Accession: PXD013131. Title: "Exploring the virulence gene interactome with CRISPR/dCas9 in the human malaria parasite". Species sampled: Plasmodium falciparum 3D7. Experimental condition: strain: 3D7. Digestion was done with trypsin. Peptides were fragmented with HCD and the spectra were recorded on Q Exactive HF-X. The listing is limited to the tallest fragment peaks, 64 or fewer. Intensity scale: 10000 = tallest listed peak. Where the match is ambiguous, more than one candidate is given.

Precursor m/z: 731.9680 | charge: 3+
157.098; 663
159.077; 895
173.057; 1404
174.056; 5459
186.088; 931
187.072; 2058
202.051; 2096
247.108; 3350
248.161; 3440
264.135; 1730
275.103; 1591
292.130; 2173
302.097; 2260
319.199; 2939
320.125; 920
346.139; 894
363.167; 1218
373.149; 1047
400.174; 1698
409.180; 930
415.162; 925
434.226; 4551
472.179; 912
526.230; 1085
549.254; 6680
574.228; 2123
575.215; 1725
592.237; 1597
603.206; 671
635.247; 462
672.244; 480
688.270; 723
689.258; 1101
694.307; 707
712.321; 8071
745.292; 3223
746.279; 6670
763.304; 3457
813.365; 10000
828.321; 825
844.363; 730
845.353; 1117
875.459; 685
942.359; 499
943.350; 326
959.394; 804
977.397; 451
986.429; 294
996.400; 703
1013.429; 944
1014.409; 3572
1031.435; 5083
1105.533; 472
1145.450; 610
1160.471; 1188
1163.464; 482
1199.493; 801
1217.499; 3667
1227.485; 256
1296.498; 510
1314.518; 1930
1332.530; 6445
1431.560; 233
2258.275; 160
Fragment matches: 248.16: y2; 319.20: y3; 434.23: y4; 549.25: y5; 712.32: y6; 813.37: y7; 1031.44: y8; 1160.47: y9; 1217.50: y10; 1332.53: y11; 292.13: b2; 363.17: b3; 592.24: b5; 763.30: b7; 977.40: b9; 1163.46: b11; 694.31: y6-H2O; 1013.43: y8-H2O; 1014.41: y8-NH3; 1199.49: y10-H2O; 1314.52: y11-H2O; 275.10: b2-NH3; 346.14: b3-NH3; 574.23: b5-H2O; 575.22: b5-NH3; 688.27: b6-H2O; 689.26: b6-NH3; 745.29: b7-H2O; 746.28: b7-NH3; 844.36: b8-H2O; 845.35: b8-NH3; 959.39: b9-H2O; 1145.45: b11-H2O; 264.14: a2; 157.10: int GV; 159.08: int GE-CO; 173.06: int DG; 186.09: int AN; 187.07: int GE; 302.10: int DGE; 320.13: int W(diox)T; 415.16: int ANDN
Peptide matches:
1) QYANDNGVDGEW(diox)TYDDATK - high, 90%
Modified residues: dioxidation on W12
Molecular formula: C92H128N24O39
Precursor mass error: +2.3 ppm
Intensity explained: 82%
Cleavages seen: 14 of 18
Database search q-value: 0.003
Protein's organism: Streptococcus sp.